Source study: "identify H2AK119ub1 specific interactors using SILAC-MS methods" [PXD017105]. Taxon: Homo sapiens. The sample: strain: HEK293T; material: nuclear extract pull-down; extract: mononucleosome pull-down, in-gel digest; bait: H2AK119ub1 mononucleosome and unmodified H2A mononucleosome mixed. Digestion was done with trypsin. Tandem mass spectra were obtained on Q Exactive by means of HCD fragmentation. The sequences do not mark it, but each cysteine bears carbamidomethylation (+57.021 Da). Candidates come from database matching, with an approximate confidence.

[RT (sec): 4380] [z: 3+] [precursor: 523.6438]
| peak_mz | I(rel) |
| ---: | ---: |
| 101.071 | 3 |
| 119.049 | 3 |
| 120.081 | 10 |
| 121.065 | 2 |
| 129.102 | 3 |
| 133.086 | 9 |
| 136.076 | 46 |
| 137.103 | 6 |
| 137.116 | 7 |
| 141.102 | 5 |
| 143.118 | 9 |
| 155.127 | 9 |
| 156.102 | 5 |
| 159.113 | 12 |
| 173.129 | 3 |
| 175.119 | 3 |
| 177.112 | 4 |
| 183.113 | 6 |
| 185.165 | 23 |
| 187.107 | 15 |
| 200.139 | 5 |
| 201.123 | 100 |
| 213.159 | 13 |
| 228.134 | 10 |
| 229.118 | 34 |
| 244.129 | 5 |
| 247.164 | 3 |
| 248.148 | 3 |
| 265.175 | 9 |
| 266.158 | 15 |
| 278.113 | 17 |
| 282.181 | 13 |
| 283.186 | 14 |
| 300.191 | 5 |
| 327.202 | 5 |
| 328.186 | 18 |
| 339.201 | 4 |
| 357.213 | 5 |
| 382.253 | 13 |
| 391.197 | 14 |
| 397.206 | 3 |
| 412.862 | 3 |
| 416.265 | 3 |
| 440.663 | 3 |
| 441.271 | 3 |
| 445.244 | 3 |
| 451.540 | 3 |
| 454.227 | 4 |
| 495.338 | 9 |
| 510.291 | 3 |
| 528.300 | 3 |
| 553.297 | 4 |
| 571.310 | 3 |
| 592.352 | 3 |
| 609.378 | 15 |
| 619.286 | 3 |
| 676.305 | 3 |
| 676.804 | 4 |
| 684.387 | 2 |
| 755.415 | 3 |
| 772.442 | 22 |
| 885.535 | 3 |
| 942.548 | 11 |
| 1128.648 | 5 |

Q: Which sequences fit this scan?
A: DIVISVGIYNLVQK(+8.01) (firm)

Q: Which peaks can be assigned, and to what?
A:
- imm Q, 101.071
- imm Y, 136.076
- y1-H2O, 137.116
- y1, 155.127
- SV-CO internal, 159.113
- IV-CO internal, 185.165
- SV internal, 187.107
- NL-CO internal, 200.139
- a2, 201.123
- IV internal, 213.159
- NL internal, 228.134
- b2, 229.118
- SVG internal, 244.129
- y2-H2O, 265.175
- y2-NH3, 266.158
- YN internal, 278.113
- y2, 283.186
- a3, 300.191
- NLV internal, 327.202
- b3, 328.186
- ISVG internal, 357.213
- y3, 382.253
- IYN internal, 391.197
- b4, 441.271
- y4, 495.338
- b5-H2O, 510.291
- b5, 528.300
- y5-NH3, 592.352
- y5, 609.378
- b7, 684.387
- y6-NH3, 755.415
- y6, 772.442
- y7, 885.535
- y8, 942.548
- y10, 1128.648

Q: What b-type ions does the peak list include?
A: b2, b3, b4, b5 and b7.

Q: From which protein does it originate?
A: X-ray repair cross-complementing protein 6 (XRCC6, P12956), residues 266 to 279.